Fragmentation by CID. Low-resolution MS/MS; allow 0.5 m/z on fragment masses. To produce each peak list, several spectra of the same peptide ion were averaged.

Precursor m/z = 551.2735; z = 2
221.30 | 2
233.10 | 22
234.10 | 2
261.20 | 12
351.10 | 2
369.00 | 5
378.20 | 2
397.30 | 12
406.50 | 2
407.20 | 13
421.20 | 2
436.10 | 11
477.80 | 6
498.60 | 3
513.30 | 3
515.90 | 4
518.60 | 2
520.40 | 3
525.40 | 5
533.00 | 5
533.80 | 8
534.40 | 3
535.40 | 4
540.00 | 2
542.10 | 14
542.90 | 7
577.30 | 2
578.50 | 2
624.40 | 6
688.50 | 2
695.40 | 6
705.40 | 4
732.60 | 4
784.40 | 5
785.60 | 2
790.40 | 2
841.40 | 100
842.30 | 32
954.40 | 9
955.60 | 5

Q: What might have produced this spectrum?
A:
  FLGC[Carbamidomethyl]VQSYK (99%)

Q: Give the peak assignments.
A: 233.10 [a2+]; 261.20 [b2+]; 397.30 [y3+]; 477.80 [y8++]; 525.40 [y4+]; 542.10 [parent-H2O++]; 577.30 [b5+]; 624.40 [y5+]; 688.50 [b6-NH3+]; 705.40 [b6+]; 784.40 [y6+]; 785.60 [y6+ isotope]; 841.40 [y7+]; 842.30 [y7+ isotope]; 954.40 [y8+]

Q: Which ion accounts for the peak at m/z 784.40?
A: m/z 784.40: y6+, the last 6 residues (CVQSYK), charge 1+.

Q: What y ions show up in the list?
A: y3, y4, y5, y6, y7 and y8.

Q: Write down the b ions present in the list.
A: b2, b5 and b6.

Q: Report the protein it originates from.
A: Protein ten1 (ten1, P0C5Y7), residues 23 to 31.